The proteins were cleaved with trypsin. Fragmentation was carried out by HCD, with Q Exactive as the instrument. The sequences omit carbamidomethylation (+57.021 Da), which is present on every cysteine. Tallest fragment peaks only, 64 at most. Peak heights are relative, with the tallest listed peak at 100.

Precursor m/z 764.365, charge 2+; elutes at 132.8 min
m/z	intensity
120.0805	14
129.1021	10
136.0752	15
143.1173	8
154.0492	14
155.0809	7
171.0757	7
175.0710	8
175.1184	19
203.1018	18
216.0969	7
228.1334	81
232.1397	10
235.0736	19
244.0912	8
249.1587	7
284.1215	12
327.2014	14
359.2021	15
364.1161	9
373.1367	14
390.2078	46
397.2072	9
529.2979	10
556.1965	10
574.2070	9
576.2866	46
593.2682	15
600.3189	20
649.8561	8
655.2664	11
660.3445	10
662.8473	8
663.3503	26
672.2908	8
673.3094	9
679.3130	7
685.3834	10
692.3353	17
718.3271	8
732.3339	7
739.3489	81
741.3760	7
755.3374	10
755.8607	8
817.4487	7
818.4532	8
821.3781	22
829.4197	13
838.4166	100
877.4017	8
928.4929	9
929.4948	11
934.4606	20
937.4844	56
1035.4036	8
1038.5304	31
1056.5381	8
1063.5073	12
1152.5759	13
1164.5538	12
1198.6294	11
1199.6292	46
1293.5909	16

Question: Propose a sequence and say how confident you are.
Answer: SSSNNTVVYWGTGR
Conf.: 90%
Not ruled out: none close

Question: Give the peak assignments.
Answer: [(838.4166, "y7"), (739.3489, "y6"), (937.4844, "y8"), (390.2078, "y4"), (576.2866, "y5"), (1038.5304, "y9"), (175.1184, "y1"), (136.0752, "Y immonium"), (1152.5759, "y10"), (232.1397, "y2"), (574.2070, "b6-NH3"), (244.0912, "b3-H2O"), (672.2908, "b7-H2O"), (175.0710, "b2"), (216.0969, "int NT")]

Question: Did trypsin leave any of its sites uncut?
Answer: None.